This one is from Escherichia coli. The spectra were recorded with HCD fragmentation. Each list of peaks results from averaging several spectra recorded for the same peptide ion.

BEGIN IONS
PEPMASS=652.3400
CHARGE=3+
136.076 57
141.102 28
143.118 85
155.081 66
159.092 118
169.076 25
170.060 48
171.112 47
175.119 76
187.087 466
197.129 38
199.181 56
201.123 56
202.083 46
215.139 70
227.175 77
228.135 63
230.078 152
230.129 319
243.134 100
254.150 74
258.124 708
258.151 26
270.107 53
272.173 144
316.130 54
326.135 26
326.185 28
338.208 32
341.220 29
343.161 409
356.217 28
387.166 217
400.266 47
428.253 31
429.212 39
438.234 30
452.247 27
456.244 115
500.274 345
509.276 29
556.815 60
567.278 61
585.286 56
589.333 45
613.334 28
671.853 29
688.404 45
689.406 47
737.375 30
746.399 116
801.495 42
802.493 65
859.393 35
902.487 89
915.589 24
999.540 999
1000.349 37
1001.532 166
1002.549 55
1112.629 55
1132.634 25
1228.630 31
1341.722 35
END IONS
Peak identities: {"175.12": "y(1) +R", "272.17": "y(2) +P", "400.27": "y(3) +K", "746.40": "y(6) +SC[Carbamidomethyl]V", "902.49": "y(8) +GV", "999.54": "y(9) +P", "500.27": "y(9)++", "1112.63": "y(10) +I", "556.82": "y(10)++", "258.12": "b(2) +AW", "387.17": "b(3) +E", "613.33": "b(5) +LI", "230.13": "a(2)", "155.08": "internal PG", "199.18": "internal LI-CO", "215.14": "internal EL-CO", "227.18": "internal LI", "243.13": "internal EL", "254.15": "internal PGV", "316.13": "internal WE", "338.21": "internal ELI-H2O", "356.22": "internal ELI", "429.21": "internal WEL", "159.09": "Imm-W"}
Proposed peptide: AWELIN[Deamidated]DIPGVSC[Carbamidomethyl]VKPR
Confidence: confident, 99%
Protein: Glutamate-pyruvate aminotransferase AlaA (alaA, P0A959)
Position in protein: 313-329
Taxon: Escherichia coli